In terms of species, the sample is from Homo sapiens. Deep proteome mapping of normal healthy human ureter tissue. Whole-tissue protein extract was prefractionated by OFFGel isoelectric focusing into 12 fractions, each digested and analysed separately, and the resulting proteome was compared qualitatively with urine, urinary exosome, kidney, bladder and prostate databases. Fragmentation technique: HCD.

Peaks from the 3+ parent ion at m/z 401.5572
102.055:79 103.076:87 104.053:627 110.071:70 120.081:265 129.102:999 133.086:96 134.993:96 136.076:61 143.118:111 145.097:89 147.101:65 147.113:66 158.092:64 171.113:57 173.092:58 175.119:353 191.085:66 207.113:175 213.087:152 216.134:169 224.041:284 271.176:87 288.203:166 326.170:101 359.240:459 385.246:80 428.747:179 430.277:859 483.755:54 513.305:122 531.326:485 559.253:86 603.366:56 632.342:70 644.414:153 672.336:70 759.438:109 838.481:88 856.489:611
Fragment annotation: y1 +R (175.119), y2 +L (288.203), y3 +A (359.240), y4 +A (430.277), y5 +T (531.326), y6 +L (644.414), y7 +D (759.438), y8 +P (856.489), y8++ (428.747), b5 (559.253), b6 +L (672.336), y1-NH3 (158.092), y2-NH3 (271.176), y8-H2O (838.481), a2 (191.085), int. TA-CO (145.097), int. TA (173.092), int. PD (213.087), int. SK (216.134), int. PDL (326.170), M immonium (104.053)
Ranking:
  MSKPDLTAALR | very strong, 99%
Mods: none; Calculated monoisotopic mass: 1201.6489 Da; Mass error: +0.7 ppm; From protein: Desmin (DES, P17661); Position in protein: 265-275; Taxon: Homo sapiens; Precursor neutral mass: 1201.650 Da